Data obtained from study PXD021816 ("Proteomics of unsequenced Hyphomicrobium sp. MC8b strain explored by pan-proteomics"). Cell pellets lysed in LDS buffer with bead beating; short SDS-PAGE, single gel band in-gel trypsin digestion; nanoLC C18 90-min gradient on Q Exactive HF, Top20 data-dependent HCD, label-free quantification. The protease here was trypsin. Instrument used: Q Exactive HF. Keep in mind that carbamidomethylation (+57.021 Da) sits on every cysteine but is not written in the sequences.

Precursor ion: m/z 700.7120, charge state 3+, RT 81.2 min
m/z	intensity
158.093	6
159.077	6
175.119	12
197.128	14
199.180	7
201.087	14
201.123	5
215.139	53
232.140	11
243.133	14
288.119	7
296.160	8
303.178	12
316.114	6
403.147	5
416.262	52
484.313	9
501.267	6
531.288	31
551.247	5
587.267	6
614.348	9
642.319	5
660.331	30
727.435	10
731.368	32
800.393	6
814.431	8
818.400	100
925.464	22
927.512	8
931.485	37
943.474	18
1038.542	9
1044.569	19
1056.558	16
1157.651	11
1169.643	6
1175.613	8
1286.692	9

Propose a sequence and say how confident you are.
ELAESGVKEILISAEDLAGR (prob. 99%)

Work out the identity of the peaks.
158.093 y1-NH3
159.077 internal SA
175.119 y1
201.087 internal AE
201.123 internal IS
215.139 a2
232.140 y2
243.133 b2
288.119 internal AES
296.160 b3-H2O
303.178 y3
316.114 internal AED
403.147 internal SAED
416.262 y4
484.313 internal KEIL
531.288 y5
587.267 b6
642.319 y6-H2O
660.331 y6
731.368 y7
800.393 y8-H2O
814.431 b8
818.400 y8
925.464 b9-H2O
931.485 y9
943.474 b9
1038.542 b10-H2O
1044.569 y10
1056.558 b10
1157.651 y11
1169.643 b11
1286.692 y12

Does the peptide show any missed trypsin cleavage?
Yes; the enzyme missed 1, after K8.

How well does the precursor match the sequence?
Using the theoretical m/z of 700.7109, one obtains an error of +1.5 ppm.

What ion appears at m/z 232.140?
m/z 232.140 is identified as y2, representing the last 2 residues (GR), charge 1+.